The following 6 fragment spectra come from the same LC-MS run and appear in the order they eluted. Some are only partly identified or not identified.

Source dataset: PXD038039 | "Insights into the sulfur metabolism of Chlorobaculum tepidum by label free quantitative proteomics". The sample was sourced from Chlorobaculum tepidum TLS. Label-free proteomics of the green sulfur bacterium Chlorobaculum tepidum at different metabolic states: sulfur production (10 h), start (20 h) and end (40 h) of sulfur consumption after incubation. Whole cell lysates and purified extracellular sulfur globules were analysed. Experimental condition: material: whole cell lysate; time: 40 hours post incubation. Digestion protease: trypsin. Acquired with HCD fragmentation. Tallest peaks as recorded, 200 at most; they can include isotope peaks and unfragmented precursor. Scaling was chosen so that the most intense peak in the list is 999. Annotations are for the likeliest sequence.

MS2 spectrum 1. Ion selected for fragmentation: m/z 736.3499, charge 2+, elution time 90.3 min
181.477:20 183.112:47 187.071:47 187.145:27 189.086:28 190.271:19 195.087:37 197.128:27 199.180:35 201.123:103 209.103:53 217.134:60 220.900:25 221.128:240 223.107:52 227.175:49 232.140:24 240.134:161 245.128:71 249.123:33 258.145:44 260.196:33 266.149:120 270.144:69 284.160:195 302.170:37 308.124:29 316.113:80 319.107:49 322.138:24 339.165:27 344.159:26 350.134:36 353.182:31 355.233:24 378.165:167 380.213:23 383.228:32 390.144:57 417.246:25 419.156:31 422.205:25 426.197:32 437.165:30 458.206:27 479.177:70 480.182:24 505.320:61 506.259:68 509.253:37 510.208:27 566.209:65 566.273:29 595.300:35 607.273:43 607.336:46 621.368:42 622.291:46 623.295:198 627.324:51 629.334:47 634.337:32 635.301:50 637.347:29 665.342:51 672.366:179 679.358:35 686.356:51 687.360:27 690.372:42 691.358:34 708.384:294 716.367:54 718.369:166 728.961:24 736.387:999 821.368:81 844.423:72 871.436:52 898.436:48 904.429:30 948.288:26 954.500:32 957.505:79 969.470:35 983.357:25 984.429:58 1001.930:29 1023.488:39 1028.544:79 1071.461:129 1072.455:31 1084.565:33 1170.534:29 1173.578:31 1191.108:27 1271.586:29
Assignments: y3 at 378.165; y4 at 506.259; y5 at 635.301; y7 at 821.368; y8 at 984.429; y9 at 1071.461; y10 at 1170.534; y11 at 1271.586; b2 at 201.123; b3 at 302.170; b2-H2O at 183.112; b3-H2O at 284.160; b4-H2O at 383.228; b11-H2O at 1173.578; y9 isotope at 1072.455
Possible identities:
* LSTVSYGEEKPFD | 0.99
Mods: none | Bond coverage: 8 of 12

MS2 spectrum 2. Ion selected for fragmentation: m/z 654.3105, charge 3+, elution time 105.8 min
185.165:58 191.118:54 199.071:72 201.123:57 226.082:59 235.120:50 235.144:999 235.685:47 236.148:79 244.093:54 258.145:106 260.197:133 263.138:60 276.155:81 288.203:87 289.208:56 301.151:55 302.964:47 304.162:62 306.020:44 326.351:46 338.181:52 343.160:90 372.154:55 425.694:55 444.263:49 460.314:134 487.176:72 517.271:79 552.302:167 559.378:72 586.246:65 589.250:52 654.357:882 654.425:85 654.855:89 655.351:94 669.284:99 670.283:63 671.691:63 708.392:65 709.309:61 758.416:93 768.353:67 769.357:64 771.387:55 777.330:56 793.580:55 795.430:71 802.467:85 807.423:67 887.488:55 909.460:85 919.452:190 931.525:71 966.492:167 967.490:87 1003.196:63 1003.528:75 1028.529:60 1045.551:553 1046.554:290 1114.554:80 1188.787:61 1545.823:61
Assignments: y2 at 276.155; y4 at 552.302; y6 at 708.392; y7 at 795.430; y8 at 909.460; y9 at 966.492; b3 at 301.151; y2-H2O at 258.145; y9 isotope at 967.490
Possible identities:
* TAQSEAGMAFGNSGVYIEK at M+1 | 0.90
Mods: none | Bond coverage: 7 of 18

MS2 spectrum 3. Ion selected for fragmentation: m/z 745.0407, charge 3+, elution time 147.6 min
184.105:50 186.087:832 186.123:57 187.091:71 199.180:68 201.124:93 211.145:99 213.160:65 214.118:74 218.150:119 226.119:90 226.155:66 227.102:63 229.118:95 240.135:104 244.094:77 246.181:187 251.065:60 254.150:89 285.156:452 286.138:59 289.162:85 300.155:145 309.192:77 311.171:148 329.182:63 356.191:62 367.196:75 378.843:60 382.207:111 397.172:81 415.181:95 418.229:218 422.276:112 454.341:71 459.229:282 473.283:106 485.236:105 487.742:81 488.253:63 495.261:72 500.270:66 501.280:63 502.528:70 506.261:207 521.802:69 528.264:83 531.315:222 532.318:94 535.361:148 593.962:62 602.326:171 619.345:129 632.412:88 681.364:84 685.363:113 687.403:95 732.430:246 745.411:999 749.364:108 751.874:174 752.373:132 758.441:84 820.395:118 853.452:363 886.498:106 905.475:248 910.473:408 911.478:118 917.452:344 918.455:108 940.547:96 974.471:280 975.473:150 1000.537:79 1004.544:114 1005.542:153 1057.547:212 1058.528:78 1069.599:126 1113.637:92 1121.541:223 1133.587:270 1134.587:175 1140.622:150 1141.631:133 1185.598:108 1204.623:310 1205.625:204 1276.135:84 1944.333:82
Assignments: y2 at 218.150; y6 at 687.403; b2 at 229.118; y3-H2O at 329.182; a2 at 201.124
Possible identities:
* IDSPGGDALAASTM[Oxidation]LELLNEAK at M+1 | 0.55

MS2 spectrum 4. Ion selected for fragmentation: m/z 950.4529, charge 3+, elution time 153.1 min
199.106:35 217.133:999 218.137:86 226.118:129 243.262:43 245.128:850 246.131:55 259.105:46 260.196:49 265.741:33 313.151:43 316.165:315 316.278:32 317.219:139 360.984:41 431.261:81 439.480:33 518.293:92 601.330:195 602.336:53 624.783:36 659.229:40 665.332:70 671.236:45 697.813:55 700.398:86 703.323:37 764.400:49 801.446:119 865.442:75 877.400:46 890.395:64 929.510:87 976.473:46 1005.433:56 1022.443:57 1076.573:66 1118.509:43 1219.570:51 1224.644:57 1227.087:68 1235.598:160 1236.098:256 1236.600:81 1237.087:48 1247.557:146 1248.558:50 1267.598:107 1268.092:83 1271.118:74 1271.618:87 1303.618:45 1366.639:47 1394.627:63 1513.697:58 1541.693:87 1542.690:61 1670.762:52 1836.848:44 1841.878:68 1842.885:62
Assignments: y2 at 260.196; y3 at 317.219; y4 at 431.261; y5 at 518.293; y6 at 665.332; y7 at 764.400; y8 at 865.442; y21 2+ at 1267.598; b2 at 245.128; b3 at 316.165; y6-CH4SO at 601.330; y7-CH4SO at 700.398; y8-CH4SO at 801.446; y9-CH4SO at 929.510; y9-NH3 at 976.473; y10-CH4SO at 1076.573; y21-CH4SO 2+ at 1235.598; a2 at 217.133; internal-PQ at 226.118; internal-SNG at 259.105; internal-PQS at 313.151; a2 isotope at 218.137; b2 isotope at 246.131; y6-CH4SO isotope at 602.336; y21-CH4SO 2+ isotope at 1236.098; y21-CH4SO 2+ 2nd isotope at 1236.600; y21 2+ isotope at 1268.092
Possible identities:
* PFAPQSEEYRDLEFFQTVM[Oxidation]SNGLK | 0.90
Mods: oxidation on M19 | Bond coverage: 9 of 23

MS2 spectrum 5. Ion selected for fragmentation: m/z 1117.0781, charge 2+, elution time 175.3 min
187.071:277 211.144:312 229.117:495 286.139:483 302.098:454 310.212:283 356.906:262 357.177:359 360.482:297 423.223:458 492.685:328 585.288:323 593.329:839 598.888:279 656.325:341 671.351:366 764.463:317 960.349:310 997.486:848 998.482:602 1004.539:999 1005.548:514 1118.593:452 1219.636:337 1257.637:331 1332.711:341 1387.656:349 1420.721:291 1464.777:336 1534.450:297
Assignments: y3 at 423.223; y5 at 593.329; y9 at 1004.539; y11 at 1219.636; y12 at 1332.711; b2 at 229.117; b3 at 286.139; b6 at 585.288; b7 at 656.325; internal-GE at 187.071; internal-DGE at 302.098; internal-GEVA at 357.177; y9 isotope at 1005.548
Possible identities:
* LDGEVAALMLTNPNTVGIFEK at M+1 | 0.90
Mods: none | Bond coverage: 9 of 20

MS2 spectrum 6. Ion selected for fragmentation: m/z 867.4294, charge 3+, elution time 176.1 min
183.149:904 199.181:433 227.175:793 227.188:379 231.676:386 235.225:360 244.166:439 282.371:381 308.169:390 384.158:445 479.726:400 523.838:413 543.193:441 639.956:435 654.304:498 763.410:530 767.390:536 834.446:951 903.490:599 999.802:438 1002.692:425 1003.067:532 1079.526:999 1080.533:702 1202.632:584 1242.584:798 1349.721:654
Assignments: y6 at 763.410; y7 at 834.446; y9 at 1079.526; y10 at 1242.584; b2 at 227.175; a2 at 199.181; y9 isotope at 1080.533
Possible identities:
* ILSIADEGVSATEAYNMANDVLFR at M+1 | 0.60